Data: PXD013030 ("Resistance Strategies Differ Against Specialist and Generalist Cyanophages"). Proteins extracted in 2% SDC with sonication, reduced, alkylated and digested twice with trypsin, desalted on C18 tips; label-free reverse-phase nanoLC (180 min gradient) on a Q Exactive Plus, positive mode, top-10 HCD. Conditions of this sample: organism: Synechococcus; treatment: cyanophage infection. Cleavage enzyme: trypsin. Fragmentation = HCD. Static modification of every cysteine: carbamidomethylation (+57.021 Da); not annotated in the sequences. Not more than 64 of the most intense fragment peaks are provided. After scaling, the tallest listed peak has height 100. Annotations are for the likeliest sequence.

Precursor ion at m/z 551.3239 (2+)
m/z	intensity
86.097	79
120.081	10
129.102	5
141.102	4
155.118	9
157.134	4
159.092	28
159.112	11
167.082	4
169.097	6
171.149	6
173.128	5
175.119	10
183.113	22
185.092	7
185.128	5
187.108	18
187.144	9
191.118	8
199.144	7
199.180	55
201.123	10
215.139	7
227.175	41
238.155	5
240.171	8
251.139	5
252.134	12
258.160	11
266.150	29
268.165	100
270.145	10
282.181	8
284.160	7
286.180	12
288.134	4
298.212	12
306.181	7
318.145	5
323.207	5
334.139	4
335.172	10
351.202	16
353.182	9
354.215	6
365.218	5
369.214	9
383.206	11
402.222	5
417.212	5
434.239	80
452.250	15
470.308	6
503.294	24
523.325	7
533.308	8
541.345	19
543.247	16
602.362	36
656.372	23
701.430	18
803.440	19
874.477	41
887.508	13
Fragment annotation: {"175.119": "y1", "503.294": "y5", "602.362": "y6", "701.430": "y7", "887.508": "y8", "215.139": "b2", "656.372": "b6", "383.206": "b3-H2O", "187.144": "a2", "86.097": "Imm-L/I", "159.092": "Imm-W"}
Ranking:
* LTWVVGSAIR: high, 99%
Calculated mass: 1100.6342 Da
Precursor error: -0.9 ppm
Matched intensity: 25%
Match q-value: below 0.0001
Observed mass: 1100.633 Da
Order not fixed by the main ion series: L1-T2, S7-I9